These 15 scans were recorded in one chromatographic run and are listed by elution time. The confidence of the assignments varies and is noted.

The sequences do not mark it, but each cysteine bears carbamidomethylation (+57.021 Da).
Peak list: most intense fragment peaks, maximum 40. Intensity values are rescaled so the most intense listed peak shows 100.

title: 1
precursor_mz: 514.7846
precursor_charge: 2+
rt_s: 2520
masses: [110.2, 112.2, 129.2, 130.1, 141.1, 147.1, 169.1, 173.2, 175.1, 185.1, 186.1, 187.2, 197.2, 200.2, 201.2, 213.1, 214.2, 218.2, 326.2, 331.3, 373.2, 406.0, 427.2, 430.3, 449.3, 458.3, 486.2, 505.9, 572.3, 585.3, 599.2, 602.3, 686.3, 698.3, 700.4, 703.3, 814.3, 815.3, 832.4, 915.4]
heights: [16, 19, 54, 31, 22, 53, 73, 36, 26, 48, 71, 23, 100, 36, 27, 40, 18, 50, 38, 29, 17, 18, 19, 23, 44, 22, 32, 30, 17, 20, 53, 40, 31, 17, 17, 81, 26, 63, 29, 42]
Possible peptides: unknown
Measured neutral mass: 1027.555 Da

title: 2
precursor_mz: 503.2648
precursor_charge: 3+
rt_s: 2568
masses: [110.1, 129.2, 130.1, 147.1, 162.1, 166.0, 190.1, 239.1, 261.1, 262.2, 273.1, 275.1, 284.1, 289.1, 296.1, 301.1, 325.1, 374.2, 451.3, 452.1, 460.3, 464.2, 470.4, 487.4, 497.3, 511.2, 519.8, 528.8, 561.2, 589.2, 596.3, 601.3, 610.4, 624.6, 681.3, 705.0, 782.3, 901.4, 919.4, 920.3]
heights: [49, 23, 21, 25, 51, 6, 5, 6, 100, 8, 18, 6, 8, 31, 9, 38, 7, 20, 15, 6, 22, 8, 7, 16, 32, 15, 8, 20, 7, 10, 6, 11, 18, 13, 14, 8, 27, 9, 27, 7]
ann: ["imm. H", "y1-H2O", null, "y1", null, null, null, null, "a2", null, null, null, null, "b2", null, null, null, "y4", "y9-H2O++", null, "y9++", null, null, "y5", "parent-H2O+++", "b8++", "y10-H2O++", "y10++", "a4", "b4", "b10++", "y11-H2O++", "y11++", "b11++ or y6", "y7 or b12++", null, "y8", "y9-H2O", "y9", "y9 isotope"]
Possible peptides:
* [Delta:H(2)C(2)]-VYYHHTGHIGGIK - 75%
Measured neutral mass: 1506.773 Da

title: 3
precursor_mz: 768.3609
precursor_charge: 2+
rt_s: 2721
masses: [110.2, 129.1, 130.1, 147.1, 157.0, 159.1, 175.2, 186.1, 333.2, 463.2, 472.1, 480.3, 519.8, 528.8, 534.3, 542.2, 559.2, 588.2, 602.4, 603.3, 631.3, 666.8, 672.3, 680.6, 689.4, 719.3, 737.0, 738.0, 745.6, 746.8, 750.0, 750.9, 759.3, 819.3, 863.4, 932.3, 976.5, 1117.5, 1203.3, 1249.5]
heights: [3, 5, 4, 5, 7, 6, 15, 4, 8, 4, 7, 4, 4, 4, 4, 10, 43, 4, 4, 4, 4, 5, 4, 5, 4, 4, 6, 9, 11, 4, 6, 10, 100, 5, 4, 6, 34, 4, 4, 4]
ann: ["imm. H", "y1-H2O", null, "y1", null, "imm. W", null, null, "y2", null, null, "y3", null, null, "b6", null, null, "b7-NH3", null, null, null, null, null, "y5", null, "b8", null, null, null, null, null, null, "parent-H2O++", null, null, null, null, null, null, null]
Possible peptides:
* N[Ammonia-loss]NAGGHANHSLFWK - 30%
* NN[Ammonia-loss]AGGHANHSLFWK - 30%
* NNAGGHAN[Ammonia-loss]HSLFWK - 5%
Measured neutral mass: 1534.707 Da

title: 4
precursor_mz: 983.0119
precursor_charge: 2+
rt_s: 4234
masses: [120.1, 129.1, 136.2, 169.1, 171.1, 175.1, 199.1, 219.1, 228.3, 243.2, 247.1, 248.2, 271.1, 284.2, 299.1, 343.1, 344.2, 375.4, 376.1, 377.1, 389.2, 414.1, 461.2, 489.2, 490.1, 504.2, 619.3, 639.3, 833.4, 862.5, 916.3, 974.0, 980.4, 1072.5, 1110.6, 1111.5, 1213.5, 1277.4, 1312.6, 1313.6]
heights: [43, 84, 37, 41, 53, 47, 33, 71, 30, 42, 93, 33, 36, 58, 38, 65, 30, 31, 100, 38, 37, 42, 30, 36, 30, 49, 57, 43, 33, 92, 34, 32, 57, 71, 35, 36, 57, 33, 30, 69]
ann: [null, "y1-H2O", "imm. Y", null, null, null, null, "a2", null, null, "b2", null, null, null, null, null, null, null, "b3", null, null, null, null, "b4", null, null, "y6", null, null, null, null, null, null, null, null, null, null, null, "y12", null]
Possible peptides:
* FVELYPVLQQQAQTDGK as its M+1 isotope - 75%
Measured neutral mass: 1964.009 Da (M+1 peak)

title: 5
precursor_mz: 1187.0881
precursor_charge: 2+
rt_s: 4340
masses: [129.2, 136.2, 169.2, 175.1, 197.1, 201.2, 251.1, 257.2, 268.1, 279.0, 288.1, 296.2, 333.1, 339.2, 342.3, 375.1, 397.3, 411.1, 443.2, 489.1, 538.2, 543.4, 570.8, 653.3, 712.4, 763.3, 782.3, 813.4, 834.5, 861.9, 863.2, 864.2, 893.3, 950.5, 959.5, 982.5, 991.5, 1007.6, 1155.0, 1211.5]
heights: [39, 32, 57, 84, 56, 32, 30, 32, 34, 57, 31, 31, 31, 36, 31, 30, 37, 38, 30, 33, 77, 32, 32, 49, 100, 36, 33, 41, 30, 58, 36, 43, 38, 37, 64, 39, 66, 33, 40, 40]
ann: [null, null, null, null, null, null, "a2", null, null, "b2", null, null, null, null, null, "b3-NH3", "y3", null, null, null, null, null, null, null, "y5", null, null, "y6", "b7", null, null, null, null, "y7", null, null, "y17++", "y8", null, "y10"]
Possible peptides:
* YDIPVVM[Oxidation]QTVGFGHTPW[Dioxidation]HIK - 85%
Monoisotopic mass: 2372.1623 Da | Measured neutral mass: 2372.162 Da

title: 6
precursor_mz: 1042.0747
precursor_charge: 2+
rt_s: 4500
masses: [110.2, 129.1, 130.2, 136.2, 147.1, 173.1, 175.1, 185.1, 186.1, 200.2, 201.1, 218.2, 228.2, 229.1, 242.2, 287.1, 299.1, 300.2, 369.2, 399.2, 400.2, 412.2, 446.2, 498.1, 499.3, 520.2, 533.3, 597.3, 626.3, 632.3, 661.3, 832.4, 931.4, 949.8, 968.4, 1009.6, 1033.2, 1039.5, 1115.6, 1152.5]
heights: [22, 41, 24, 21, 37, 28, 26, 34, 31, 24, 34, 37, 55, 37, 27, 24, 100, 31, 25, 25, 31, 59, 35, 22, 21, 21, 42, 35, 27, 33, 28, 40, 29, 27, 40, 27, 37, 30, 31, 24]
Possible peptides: not identified
Measured neutral mass: 2082.135 Da

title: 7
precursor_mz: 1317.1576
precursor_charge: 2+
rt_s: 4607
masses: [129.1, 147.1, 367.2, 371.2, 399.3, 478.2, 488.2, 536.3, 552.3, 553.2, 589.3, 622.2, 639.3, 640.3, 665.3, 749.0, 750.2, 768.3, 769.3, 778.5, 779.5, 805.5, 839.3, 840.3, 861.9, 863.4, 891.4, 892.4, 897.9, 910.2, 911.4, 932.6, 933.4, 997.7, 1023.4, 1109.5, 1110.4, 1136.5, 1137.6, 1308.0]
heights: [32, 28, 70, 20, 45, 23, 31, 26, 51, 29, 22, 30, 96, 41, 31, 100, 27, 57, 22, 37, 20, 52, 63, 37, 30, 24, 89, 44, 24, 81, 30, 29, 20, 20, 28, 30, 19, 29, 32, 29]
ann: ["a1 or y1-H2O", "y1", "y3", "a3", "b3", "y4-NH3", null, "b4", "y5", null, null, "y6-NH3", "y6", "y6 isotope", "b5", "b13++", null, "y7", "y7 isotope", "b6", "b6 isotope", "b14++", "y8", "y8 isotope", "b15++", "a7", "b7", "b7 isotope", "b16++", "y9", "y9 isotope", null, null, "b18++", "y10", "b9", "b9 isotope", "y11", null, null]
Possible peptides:
* RLEHELISMSANDILAAESGQGYK as its M+1 isotope - 99%
Monoisotopic mass: 2631.2963 Da | Measured neutral mass: 2632.301 Da (M+1 peak)

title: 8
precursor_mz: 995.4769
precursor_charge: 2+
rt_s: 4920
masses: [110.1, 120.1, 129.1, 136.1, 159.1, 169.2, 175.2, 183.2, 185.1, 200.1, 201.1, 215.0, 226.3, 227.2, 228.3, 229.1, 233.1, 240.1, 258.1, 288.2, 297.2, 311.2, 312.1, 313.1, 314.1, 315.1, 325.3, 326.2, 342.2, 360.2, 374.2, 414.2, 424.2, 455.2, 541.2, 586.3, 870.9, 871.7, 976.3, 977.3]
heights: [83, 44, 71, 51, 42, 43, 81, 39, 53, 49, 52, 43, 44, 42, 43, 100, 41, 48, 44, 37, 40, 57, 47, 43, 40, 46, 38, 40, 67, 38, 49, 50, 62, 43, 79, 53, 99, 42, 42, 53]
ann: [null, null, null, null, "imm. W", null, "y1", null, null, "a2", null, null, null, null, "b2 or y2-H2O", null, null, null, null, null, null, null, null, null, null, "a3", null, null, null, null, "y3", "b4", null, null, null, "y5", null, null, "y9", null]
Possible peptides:
* NIDATWQALSAMTPDQAR as its M+1 isotope - 45%
Measured neutral mass: 1988.939 Da (M+1 peak)

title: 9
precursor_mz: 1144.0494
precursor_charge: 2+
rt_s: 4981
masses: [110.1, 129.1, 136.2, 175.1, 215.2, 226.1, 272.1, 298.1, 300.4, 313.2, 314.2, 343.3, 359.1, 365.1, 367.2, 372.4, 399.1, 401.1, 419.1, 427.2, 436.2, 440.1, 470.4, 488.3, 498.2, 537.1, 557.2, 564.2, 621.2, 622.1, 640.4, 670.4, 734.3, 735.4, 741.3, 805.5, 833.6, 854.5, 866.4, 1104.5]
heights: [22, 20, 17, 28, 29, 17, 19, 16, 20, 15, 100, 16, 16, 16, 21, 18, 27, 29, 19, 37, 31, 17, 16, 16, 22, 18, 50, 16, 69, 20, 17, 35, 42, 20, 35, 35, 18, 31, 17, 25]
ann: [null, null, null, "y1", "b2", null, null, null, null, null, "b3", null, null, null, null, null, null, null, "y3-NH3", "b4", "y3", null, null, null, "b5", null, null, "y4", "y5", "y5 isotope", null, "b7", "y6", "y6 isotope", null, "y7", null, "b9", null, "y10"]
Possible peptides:
* [Acetyl]-GDVLADGPSTDLGELALGQNM[Oxidation]R - 90%
Monoisotopic mass: 2286.0798 Da | Measured neutral mass: 2286.084 Da

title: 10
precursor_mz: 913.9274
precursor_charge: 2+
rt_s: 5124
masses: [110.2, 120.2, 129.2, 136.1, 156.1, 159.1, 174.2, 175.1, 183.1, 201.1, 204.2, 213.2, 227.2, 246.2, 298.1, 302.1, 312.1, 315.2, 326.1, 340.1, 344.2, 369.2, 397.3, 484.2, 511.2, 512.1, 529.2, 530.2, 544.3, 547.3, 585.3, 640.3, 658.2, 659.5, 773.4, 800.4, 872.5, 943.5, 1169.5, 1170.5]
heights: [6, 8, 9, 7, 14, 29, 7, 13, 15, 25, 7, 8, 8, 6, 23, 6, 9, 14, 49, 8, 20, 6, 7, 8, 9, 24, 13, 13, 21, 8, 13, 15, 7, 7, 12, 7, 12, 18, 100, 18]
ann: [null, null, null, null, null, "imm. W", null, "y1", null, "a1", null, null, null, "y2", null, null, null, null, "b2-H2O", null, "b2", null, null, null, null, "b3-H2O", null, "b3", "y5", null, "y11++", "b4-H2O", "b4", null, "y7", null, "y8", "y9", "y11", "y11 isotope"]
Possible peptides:
* [Acetyl]-WDWQPEAVNDALNAR - 85%
Monoisotopic mass: 1825.8384 Da | Measured neutral mass: 1825.840 Da

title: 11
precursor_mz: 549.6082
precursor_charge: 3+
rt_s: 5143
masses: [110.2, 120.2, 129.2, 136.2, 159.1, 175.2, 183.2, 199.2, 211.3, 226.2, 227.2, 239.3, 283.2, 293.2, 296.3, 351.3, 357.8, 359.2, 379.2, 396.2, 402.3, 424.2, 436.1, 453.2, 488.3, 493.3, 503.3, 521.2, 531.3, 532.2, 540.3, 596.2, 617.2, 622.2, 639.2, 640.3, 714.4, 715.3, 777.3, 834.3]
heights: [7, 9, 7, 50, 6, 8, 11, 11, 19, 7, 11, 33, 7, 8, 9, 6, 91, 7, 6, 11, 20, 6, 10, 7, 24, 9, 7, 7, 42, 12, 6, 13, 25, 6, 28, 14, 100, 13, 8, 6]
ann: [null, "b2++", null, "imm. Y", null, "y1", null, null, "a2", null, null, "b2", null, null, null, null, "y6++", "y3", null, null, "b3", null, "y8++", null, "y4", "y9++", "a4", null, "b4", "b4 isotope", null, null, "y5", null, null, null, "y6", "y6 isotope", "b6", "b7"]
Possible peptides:
* [Delta:H(2)C(2)]-VLYEMDGVPEELAR - 90%
Monoisotopic mass: 1645.8022 Da | Measured neutral mass: 1645.803 Da

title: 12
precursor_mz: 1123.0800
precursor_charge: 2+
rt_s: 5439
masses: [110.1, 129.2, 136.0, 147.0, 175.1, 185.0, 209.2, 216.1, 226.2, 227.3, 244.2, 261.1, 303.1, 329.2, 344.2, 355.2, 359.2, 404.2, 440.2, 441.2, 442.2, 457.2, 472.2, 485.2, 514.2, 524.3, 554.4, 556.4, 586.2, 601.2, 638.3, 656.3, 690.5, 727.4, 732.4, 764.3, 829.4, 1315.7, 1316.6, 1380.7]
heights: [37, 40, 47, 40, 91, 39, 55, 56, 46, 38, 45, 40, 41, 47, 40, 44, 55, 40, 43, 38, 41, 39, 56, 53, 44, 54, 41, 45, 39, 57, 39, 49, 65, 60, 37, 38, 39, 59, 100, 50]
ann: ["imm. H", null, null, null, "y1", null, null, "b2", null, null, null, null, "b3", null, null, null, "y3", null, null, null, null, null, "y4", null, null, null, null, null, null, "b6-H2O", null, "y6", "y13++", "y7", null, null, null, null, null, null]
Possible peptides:
* SQSSNDVFPTAM[Oxidation]HVAALLALR as its M+1 isotope - 85%
Monoisotopic mass: 2243.1369 Da | Measured neutral mass: 2244.145 Da (M+1 peak)

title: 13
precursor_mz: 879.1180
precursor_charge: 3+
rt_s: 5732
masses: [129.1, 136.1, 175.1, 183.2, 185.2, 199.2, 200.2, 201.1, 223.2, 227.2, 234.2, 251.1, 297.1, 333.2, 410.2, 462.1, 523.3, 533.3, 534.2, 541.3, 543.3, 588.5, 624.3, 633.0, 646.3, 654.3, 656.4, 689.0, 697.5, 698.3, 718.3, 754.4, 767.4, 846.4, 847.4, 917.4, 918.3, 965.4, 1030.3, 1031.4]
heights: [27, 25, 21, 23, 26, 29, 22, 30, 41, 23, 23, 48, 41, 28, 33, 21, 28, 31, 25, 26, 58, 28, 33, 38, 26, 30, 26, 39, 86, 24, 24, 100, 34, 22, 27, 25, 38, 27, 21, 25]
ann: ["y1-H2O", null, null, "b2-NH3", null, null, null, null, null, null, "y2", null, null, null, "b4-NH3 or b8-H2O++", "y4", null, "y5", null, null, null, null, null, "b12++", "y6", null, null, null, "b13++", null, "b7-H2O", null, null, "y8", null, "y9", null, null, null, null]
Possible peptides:
* QALNN[Deamidated]GHTVEQAEVLLAEALANNSK - 35%
* Q[Deamidated]ALNNGHTVEQAEVLLAEALANNSK - 20%
* QALNNGHTVEQ[Deamidated]AEVLLAEALANNSK - 15%
* QALN[Deamidated]NGHTVEQAEVLLAEALANNSK - 5%
Measured neutral mass: 2634.332 Da

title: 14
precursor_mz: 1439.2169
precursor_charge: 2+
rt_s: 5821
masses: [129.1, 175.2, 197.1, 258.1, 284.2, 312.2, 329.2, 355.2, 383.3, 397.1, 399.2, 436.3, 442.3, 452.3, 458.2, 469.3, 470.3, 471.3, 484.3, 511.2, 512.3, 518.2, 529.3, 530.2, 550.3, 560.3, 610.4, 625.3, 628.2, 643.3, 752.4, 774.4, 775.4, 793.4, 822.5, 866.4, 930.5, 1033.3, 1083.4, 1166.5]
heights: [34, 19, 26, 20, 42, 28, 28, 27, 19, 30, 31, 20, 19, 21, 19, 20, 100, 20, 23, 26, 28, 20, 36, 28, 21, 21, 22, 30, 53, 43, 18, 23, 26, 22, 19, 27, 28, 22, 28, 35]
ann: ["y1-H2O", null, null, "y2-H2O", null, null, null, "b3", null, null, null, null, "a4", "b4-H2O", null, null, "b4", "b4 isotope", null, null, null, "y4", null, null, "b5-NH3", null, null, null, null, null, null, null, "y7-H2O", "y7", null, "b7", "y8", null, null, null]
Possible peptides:
* KILDPWLYSIDSLSEWHTSSLEEK as its M+1 isotope - 90%
Monoisotopic mass: 2875.4280 Da | Measured neutral mass: 2876.419 Da (M+1 peak)

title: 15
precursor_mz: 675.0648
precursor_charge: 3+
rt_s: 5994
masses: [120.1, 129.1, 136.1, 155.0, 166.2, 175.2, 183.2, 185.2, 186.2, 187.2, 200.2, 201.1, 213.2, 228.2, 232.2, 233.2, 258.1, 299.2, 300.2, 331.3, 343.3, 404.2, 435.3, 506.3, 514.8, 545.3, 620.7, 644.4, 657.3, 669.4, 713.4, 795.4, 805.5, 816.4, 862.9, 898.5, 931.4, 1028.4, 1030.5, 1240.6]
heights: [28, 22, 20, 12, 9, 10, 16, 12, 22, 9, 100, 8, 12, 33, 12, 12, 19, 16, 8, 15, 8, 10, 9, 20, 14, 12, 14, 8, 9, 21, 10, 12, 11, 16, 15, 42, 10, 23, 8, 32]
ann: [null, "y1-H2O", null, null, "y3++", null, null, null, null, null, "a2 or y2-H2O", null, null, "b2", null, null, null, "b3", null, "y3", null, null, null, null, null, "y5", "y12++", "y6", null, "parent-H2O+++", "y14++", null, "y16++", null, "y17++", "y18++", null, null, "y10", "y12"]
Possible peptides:
* NIADALGKPLGDLTVTILAK - 90%
Monoisotopic mass: 2022.1725 Da | Measured neutral mass: 2022.173 Da

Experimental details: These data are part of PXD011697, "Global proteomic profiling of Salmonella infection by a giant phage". Sampled organism(s): Salmonella phage SPN3US. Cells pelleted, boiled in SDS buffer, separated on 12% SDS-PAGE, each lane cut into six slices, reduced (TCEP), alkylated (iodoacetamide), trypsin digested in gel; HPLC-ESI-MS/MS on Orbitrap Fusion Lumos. Sample details: material: cells; medium: M9CA medium with glucose. The proteins were cleaved with trypsin. Analysis was carried out on Orbitrap Fusion Lumos. Fragment tolerance: 0.5 m/z.